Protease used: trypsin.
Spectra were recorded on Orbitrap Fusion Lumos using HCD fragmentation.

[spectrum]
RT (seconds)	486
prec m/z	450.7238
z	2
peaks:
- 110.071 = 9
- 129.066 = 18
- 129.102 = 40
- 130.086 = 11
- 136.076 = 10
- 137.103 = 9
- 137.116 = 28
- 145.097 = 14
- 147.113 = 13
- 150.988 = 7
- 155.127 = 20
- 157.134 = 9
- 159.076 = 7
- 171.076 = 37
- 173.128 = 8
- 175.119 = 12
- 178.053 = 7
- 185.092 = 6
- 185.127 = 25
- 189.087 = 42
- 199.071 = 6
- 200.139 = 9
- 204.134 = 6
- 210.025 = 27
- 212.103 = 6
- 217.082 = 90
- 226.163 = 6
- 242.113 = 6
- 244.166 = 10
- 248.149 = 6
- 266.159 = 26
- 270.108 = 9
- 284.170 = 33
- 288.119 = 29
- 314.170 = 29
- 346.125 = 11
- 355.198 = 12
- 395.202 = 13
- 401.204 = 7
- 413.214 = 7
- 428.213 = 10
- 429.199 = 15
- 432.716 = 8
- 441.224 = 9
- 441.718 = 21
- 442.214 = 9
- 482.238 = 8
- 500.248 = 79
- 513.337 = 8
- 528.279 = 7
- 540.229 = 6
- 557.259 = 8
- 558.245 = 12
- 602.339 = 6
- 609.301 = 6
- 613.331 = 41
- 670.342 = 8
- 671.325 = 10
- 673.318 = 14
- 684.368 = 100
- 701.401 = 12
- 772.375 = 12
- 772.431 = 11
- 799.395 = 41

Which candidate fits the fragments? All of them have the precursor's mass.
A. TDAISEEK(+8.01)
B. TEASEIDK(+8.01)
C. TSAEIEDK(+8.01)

Select A (TDAISEEK(+8.01)). Matched b and y ions stand at 10 for A, 3 for B and 3 for C.

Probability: 0.99
Explained peaks:
137.116 y1-H2O
155.127 y1
157.134 internal-AI-CO
185.127 internal-AI
189.087 a2
199.071 b2-H2O
217.082 b2
242.113 y4-NH3²⁺
266.159 y2-H2O
270.108 b3-H2O
284.170 y2
288.119 b3
346.125 internal-SEE
395.202 y3-H2O
401.204 b4
413.214 y3
441.718 precursor-H2O²⁺
442.214 precursor-NH3²⁺
482.238 y4-H2O
500.248 y4
613.331 y5
684.368 y6
799.395 y7